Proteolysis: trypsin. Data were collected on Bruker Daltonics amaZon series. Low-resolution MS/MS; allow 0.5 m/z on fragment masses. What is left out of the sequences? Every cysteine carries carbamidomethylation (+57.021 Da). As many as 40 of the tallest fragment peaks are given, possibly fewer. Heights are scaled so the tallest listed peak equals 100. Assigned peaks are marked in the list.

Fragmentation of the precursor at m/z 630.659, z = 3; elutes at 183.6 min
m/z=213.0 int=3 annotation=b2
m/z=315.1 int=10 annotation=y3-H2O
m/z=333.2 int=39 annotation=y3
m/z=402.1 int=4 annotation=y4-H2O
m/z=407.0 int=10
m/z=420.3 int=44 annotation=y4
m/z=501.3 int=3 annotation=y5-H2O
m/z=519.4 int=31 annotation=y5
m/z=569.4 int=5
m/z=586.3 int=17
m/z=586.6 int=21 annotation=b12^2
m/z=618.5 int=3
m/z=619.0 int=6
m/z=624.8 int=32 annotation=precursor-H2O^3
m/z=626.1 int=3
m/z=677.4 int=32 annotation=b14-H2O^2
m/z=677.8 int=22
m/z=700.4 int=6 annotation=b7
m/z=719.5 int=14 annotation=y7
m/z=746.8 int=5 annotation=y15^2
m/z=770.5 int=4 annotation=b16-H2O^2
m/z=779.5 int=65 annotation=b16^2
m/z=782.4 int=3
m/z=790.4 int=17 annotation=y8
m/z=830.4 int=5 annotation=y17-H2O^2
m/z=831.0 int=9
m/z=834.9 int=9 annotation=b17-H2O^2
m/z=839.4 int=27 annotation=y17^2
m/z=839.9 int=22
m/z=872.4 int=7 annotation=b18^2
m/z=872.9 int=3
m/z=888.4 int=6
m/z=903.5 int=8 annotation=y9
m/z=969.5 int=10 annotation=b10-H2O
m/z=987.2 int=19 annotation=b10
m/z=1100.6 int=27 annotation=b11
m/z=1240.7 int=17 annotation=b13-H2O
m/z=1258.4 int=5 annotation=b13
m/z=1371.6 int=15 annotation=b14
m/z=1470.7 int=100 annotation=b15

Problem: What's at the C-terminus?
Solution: Lysine, written K.

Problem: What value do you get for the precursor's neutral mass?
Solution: By the relation M = (m/z − 1.00728) × 3, M is 1888.955 Da.

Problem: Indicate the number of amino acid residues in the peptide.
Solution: 19 residues long.

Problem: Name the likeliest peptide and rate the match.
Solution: LVDASDVESAIASLVSEGK
Confidence in the match: confident, 99%

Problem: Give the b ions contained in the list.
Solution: b2, b7, b10, b11, b12, b13, b14, b15, b16 and b18.